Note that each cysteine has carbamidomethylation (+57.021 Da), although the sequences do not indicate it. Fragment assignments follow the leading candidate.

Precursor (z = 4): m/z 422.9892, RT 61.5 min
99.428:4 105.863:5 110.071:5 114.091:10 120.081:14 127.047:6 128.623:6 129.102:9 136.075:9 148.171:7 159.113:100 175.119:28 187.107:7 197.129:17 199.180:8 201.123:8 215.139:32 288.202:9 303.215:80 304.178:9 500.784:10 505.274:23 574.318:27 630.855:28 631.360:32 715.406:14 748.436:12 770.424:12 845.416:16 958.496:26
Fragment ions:
175.12	y1 +R
303.22	y2 +K
505.27	y4 +SD
715.41	y6 +PL
500.78	y8++ +RE
574.32	y9++ +F
630.86	y10++ +L
187.11	b2 +SV
159.11	a2
201.12	int LS
304.18	int FR
120.08	Imm-F
631.36	y10++ iso1
Call: SVELLFREPLSDKR
Match probability: 99%
Elemental formula: C75H125N21O23
Precursor error: +1.2 ppm
Intensity explained: 66%
Bond coverage: 8 of 13
Protein: Myosin-B/C (O00936)
Species: Toxoplasma gondii
Observed mass: 1687.928 Da

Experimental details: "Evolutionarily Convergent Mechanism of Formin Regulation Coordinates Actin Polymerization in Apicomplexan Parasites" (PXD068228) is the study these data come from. The sample was taken from Toxoplasma gondii ME49. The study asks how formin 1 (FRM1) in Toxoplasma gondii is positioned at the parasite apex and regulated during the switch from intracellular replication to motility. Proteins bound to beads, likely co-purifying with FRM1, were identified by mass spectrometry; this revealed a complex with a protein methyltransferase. Recorded for this sample: strain: ME49; extract: in-gel tryptic digest. Proteins were cut into peptides with trypsin. Acquisition instrument: Orbitrap Eclipse.